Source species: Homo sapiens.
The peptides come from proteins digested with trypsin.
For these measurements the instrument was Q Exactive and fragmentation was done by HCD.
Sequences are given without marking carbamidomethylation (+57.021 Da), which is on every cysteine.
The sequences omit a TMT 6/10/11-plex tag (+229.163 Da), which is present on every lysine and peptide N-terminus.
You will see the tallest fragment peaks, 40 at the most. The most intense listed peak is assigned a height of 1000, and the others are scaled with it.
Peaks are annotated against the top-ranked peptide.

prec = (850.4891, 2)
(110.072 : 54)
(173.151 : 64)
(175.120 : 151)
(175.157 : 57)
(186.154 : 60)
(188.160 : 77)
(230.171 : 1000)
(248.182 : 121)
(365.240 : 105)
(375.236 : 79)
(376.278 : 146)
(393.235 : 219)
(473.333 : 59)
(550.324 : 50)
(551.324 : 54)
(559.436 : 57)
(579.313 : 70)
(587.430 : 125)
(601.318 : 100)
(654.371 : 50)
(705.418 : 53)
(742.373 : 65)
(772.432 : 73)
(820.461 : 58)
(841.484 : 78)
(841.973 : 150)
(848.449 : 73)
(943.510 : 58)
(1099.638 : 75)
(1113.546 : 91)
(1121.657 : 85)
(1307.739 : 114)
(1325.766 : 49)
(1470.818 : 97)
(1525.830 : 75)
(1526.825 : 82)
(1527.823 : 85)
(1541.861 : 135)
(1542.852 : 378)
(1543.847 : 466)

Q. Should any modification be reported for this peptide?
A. None.

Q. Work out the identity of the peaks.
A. 230.17 tag ion | 393.24 b1 | 175.12 y1 | 841.97 parent-NH3++ | 1307.74 y8 | 365.24 a1 | 1121.66 y7 | 1527.82 b8 2nd isotope | 1526.83 b8 isotope | 375.24 y3 | 841.48 parent-H2O++ | 1525.83 b8 | 1099.64 b4 | 579.31 b2 | 742.37 b3 | 551.32 a2 | 654.37 y8++ | 550.32 b4++

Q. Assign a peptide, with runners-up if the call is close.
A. YWYKPEISR
Conf.: firm
Next best: none close

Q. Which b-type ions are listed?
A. b1, b2, b3, b4 and b8.

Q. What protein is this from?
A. Tensin-1 (TNS1, Q9HBL0), residues 1566 to 1574.

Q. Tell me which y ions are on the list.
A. y1, y3, y7 and y8.